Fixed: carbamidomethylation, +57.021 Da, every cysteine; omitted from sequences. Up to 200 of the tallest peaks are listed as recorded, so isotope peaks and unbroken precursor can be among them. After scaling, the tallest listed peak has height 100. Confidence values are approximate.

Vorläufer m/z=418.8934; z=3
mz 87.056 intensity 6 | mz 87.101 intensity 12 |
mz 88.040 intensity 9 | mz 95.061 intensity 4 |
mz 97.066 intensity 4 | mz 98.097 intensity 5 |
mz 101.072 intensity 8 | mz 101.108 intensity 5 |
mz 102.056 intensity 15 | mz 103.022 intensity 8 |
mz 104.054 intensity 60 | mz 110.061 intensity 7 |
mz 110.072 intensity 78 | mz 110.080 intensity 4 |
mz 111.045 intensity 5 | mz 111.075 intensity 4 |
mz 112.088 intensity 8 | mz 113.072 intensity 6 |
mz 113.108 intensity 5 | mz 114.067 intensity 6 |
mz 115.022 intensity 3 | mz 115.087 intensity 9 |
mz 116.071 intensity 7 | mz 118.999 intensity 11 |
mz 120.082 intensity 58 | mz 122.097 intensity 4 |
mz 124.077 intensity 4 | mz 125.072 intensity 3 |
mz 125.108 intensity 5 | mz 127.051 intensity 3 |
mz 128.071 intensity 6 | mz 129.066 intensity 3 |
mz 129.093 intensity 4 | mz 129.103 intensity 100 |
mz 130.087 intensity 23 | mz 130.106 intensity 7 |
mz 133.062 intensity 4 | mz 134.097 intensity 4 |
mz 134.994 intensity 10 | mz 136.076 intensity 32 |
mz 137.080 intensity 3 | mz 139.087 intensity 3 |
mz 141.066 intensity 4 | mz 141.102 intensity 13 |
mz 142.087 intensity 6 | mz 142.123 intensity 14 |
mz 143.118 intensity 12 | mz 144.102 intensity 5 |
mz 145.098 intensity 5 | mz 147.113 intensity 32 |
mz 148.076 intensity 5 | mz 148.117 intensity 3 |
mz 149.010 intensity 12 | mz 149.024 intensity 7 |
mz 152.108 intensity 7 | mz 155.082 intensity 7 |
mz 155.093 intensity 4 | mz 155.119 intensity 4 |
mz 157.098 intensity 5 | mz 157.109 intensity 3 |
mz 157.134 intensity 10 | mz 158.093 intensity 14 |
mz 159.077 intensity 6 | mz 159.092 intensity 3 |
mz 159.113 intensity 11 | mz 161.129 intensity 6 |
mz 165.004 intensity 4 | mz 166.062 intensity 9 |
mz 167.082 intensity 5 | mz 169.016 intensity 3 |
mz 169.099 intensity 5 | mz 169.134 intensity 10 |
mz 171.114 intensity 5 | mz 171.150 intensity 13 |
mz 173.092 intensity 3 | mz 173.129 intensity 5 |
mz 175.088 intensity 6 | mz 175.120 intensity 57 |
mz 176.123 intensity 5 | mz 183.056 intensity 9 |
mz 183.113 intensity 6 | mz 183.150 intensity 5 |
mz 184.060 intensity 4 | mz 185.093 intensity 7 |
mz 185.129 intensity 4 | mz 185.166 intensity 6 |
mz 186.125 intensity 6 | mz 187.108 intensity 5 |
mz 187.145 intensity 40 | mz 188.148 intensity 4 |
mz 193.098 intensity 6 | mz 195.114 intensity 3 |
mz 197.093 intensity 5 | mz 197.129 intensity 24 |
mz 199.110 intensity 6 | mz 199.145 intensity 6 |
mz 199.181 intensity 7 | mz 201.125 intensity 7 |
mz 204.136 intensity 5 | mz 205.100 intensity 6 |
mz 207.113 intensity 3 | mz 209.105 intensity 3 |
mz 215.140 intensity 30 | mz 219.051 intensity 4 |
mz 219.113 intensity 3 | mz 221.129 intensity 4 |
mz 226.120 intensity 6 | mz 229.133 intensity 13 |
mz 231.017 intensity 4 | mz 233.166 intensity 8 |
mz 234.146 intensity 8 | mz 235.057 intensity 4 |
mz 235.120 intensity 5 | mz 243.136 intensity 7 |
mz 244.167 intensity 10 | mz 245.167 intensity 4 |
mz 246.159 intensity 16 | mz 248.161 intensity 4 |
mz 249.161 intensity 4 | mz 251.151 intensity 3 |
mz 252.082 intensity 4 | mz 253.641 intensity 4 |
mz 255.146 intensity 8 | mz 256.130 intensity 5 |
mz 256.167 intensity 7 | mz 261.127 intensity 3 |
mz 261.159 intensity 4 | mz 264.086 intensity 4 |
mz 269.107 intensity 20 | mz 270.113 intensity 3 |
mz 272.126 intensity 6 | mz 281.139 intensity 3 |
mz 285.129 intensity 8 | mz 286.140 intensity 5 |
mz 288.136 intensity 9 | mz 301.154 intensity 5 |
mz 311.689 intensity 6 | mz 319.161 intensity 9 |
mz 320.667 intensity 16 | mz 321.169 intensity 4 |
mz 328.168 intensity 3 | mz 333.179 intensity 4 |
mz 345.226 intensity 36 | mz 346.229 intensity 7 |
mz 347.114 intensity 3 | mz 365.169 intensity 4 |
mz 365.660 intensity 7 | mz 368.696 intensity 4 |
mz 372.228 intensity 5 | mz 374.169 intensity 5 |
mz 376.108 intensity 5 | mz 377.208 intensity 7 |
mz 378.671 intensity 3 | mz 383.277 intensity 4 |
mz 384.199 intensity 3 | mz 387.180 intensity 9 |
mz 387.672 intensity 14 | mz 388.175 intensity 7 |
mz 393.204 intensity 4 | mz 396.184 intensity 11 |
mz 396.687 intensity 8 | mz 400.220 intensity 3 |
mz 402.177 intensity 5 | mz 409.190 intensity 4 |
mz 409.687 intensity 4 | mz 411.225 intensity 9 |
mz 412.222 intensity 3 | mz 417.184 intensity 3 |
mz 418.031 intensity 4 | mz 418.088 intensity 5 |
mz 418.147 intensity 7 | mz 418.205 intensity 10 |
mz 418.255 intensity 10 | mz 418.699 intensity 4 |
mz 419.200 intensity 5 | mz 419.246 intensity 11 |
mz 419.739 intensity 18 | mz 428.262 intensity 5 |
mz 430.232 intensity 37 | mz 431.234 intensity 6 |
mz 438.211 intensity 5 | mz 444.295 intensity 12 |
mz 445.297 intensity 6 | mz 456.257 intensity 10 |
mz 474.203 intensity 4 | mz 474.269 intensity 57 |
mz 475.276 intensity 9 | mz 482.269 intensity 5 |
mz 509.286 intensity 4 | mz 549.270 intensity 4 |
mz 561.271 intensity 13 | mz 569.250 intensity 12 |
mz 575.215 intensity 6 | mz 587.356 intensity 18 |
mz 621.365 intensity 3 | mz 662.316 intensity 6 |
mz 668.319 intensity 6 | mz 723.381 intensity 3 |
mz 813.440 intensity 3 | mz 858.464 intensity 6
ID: MHKGDVLEVAR (prob. 99%)
Modifications: none | Calculated monoisotopic mass: 1253.6550 Da | Precursor error: +2.6 ppm | Organism: Kuenenia stuttgartiensis | Neutral mass: 1253.658 Da | Order taken from the database: M1-H2, G4-D5
Peak assignments: y1 (175.120) | y2 (246.159) | y3 (345.226) | y4 (474.269) | y5 (587.356) | y8 (858.464) | b2 (269.107) | b5 (569.250) | b5++ (285.129) | b6 (668.319) | y1-H2O (157.109) | y1-NH3 (158.093) | y2-NH3 (229.133) | y4-H2O (456.257) | int GDV (272.126) | int KGD (301.154) | int KGDV (400.220) | int HKGD (438.211) | imm(D) (88.040) | imm(K) (101.108) | imm(E) (102.056) | imm(M) (104.054) | imm(H) (110.072) | imm(R-NH3) (112.088) | imm(H) iso1 (111.075) | y1 iso1 (176.123) | b2 iso1 (270.113) | y3 iso1 (346.229) | y4 iso1 (475.276)

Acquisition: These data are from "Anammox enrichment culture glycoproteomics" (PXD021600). Species in the dataset: Candidatus Kuenenia stuttgartensis and Candidatus Brocadia sapporoensis. Recorded for this sample: material: enrichment culture biomass. The digestion used trypsin. The instrument in this experiment was Q Exactive; ions were fragmented by HCD.